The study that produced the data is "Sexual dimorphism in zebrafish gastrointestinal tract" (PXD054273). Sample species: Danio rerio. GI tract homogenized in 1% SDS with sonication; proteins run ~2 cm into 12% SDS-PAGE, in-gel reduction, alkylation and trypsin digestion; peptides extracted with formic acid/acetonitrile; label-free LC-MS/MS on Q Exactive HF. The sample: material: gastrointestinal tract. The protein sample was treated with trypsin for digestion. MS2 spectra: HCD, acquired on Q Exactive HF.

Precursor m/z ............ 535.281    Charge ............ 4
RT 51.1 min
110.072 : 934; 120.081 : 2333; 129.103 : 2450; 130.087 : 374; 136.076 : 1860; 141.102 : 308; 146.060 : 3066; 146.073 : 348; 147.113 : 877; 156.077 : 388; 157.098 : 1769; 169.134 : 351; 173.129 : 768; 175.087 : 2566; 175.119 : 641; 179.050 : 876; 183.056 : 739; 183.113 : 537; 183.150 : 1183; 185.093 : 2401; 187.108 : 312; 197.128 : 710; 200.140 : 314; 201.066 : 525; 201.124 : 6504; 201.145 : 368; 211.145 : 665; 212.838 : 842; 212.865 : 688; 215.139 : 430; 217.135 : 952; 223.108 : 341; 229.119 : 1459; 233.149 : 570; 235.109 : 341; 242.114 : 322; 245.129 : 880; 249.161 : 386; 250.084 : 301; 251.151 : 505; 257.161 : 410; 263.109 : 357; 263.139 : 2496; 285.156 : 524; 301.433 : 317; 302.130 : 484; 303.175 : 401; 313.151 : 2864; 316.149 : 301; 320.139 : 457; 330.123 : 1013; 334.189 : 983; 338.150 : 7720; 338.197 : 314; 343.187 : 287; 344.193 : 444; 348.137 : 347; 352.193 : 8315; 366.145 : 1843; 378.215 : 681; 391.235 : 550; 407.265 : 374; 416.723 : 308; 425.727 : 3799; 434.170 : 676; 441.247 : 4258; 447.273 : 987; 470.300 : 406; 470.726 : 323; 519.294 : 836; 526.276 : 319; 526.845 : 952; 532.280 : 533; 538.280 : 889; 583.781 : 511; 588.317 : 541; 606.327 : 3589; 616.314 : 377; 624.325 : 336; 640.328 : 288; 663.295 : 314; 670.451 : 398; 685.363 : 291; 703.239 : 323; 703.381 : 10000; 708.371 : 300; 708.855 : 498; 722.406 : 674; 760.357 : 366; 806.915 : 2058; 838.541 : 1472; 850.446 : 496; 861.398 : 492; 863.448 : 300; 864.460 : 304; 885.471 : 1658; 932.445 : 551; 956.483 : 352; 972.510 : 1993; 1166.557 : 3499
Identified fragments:
175.119 → y(1) +R
303.175 → y(2) +Q
760.357 → y(6)
861.398 → y(7) +T
932.445 → y(8) +A
1166.557 → y(10) +PH
583.781 → y(10) 2+
640.328 → y(11) 2+ +I
708.855 → y(12) 2+ +H
806.915 → y(14) 2+ +PV
538.280 → y(14) 3+
863.448 → y(15) 2+ +L
229.119 → b(2) +DL
316.149 → b(3) +S
722.406 → b(7)
201.124 → a(2)
110.072 → imm H
Peptide call: DLSPLPVHIPHATDDQVQR, probability 99%
PTMs: none
Chemical formula: C93H148N28O30
Cleavages seen: 12 of 18
Protein's organism: Danio rerio
Residues whose order the peaks leave open: D1-L2, P6-V7, P10-H11, D14-V17